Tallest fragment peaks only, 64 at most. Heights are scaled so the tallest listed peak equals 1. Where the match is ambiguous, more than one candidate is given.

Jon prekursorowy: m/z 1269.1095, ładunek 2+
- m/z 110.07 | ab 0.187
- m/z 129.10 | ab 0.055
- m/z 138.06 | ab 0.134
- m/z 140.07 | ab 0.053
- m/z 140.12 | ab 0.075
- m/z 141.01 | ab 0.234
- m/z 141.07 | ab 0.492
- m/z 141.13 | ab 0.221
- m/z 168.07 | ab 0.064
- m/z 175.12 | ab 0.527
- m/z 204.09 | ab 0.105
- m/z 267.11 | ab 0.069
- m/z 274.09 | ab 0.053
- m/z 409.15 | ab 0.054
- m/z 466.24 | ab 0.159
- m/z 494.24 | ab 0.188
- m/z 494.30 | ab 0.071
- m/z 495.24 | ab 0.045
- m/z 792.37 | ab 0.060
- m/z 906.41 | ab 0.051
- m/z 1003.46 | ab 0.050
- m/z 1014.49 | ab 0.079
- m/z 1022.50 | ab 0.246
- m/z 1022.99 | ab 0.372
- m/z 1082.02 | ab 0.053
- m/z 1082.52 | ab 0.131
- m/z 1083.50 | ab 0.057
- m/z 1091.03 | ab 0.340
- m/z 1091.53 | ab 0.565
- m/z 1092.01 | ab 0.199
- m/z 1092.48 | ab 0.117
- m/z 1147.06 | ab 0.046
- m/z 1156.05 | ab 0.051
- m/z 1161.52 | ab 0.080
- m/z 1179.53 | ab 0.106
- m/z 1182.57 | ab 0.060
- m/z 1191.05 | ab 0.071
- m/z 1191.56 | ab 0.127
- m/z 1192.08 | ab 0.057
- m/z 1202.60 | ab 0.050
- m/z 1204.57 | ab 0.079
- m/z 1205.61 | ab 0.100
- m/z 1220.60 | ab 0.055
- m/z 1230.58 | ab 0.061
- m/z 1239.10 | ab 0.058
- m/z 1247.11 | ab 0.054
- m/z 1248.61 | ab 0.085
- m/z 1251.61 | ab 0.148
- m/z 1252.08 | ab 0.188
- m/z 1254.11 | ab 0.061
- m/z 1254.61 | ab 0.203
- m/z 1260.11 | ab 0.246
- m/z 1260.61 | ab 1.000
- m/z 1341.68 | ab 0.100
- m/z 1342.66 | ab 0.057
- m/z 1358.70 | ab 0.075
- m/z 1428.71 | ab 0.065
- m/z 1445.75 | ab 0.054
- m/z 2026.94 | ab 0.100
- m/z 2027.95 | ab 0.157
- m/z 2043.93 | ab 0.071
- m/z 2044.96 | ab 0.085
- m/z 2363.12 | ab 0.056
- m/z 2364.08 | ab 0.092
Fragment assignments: y1 (175.12), y10 (1358.70), y11 (1445.75), y16^2+ (1022.50), y17^2+ (1091.03), b4 (494.24), b7 (792.37), b8 (906.41), b9 (1092.48), b10 (1179.53), b17 (2043.93), b19 (2363.12), y7-NH3 (1003.46), y10-NH3 (1341.68), y11-NH3 (1428.71), y16-NH3 (2026.94), y17-H2O^2+ (1082.02), y17-NH3^2+ (1082.52), y18-NH3^2+ (1147.06), b10-H2O (1161.52), a4 (466.24), p-H2O^2+ (1260.11), p-NH3^2+ (1260.61), int EH (267.11), immonium H (110.07), y16^2+ M+1 (1022.99), y17^2+ M+1 (1091.53), y16-NH3 M+1 (2027.95)
Peptide: LNEHPSNNWSPQLSYFEYRR - 90%
Modifications: none; Matched intensity: 59%; Bond coverage: 8 of 19; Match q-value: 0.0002; Observed mass: 2536.204 Da

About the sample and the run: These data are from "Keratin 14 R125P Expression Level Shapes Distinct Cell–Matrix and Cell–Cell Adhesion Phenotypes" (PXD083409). The sample was obtained from Homo sapiens. The proteins had been digested by trypsin. Instrument used: Q Exactive HF.